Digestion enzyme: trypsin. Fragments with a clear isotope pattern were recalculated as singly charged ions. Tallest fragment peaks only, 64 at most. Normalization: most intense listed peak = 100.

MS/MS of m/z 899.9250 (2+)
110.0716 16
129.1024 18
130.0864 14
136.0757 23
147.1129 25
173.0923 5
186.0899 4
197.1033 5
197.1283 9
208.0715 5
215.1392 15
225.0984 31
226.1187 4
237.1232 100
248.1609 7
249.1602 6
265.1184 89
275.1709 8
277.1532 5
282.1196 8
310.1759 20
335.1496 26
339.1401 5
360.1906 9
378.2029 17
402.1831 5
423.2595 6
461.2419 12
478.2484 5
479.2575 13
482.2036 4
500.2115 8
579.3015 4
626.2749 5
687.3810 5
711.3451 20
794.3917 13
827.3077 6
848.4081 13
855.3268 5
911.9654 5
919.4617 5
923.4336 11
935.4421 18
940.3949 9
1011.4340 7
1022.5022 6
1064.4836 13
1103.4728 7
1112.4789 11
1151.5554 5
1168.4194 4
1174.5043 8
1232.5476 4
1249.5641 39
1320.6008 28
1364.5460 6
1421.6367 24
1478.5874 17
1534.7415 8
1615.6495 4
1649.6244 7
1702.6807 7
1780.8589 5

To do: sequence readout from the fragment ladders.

Charge 2+ and m/z 899.9250 put the neutral mass of the precursor at 1797.835 Da.

Here is the y series, read from the C-terminus and starting from water plus a proton (19.018):
y1 147.1129: +128.0951 = K
y2 310.1759: +163.0630 = Y
y3 423.2595: +113.0836 = L/I
y5 711.3451: +288.0856 = a gap that could be C(+57.02) + Q
y6 848.4081: +137.0630 = H
y7 935.4421: +87.0340 = S
y8 1064.4836: +129.0415 = E
y10 1249.5641: +185.0805 = a gap that could be A + N, or G + Q
y11 1320.6008: +71.0367 = A
y12 1421.6367: +101.0359 = T
Delta (MH+ - last y): 377.21 = an unresolved gap

The b-ion series, read from the N-terminus, with a start of 1.007 (one proton):
b2 265.1184: +264.1111 = a gap that could be T + Y
b3 378.2029: +113.0845 = L/I

Result: [264.1111 Da]LTA[185.0805 Da]ESH[288.0856 Da]LYK, incomplete where a mass is shown. I and L are not distinguished.

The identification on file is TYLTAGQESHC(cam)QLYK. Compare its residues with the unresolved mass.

- TY: calculated 264.111, observed 264.1111
- GQ: calculated 185.080, observed 185.0805
- C(cam)Q: calculated 288.089, observed 288.0856
Total: 1797.836 Da calculated, 1797.835 Da from the precursor.

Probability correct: 99%
Assignments: 110.0716 imm H, 129.1024 y_1-H2O, 130.0864 y_1-NH3, 136.0757 imm Y, 147.1129 y_1, 173.0923 int. TA, 197.1033 int. SH-CO, 197.1283 int. LT-H2O, 215.1392 int. LT, 225.0984 int. SH, 237.1232 a_2, 249.1602 int. YL-CO, 265.1184 b_2, 277.1532 int. YL, 310.1759 y_2, 360.1906 b_3-H2O, 378.2029 b_3, 402.1831 int. C(cam)QL, 423.2595 y_3, 461.2419 b_4-H2O, 711.3451 y_5, 848.4081 y_6, 935.4421 y_7, 1064.4836 y_8, 1232.5476 y_10-NH3, 1249.5641 y_10, 1320.6008 y_11, 1421.6367 y_12, 1534.7415 y_13